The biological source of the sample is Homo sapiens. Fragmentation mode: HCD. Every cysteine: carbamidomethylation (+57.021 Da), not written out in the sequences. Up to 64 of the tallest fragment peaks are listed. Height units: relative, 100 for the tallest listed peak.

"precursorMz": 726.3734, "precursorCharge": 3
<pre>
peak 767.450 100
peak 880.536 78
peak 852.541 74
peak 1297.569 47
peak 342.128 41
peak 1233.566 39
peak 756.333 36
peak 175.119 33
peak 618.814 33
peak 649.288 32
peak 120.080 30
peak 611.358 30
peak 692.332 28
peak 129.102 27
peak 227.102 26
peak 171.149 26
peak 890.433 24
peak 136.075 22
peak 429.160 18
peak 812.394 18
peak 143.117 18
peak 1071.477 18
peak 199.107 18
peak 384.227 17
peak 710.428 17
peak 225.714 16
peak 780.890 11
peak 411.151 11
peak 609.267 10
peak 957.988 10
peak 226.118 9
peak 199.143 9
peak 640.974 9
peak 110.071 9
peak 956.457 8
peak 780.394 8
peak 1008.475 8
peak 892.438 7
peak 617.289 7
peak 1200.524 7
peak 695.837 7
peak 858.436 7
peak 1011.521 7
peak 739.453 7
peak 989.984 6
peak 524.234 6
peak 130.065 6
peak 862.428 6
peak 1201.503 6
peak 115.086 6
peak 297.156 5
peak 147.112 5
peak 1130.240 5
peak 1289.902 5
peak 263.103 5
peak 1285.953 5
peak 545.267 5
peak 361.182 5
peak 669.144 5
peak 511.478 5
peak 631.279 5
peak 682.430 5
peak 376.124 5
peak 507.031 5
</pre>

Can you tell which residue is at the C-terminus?
Residue: arginine (R).

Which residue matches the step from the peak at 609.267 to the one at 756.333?
The gap equals 147.066 and corresponds to phenylalanine (F), which has a residue mass of 147.068.

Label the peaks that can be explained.
175.119 = y1 +R | 361.182 = y3 +AD | 609.267 = y5 +TM[Oxidation] | 756.333 = y6 +F | 956.457 = y8 +SI | 1071.477 = y9 +D | 1200.524 = y10 +E | 1297.569 = y11 +P | 649.288 = y11++ | 812.394 = y15++ | 611.358 = b6 | 710.428 = b7 +V | 767.450 = b8 +G | 384.227 = b8++ | 880.536 = b9 +I | 545.267 = y5-CH4SO | 692.332 = y6-CH4SO | 1233.566 = y11-CH4SO | 617.289 = y11-CH4SO++ | 120.080 = b2-NH3++ | 682.430 = a7 | 739.453 = a8 | 852.541 = a9 | 171.149 = internal-VV-CO | 199.107 = internal-PE-CO | 199.143 = internal-VV | 227.102 = internal-PE | 342.128 = internal-PED | 429.160 = internal-PEDS

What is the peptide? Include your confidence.
1) RVVAQGVGIPEDSIFTM[Oxidation]ADR - very high, 99%

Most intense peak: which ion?
m/z 767.450 is b8: the first 8 residues (RVVAQGVG), charge 1+.

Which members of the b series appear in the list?
b6, b7, b8 and b9.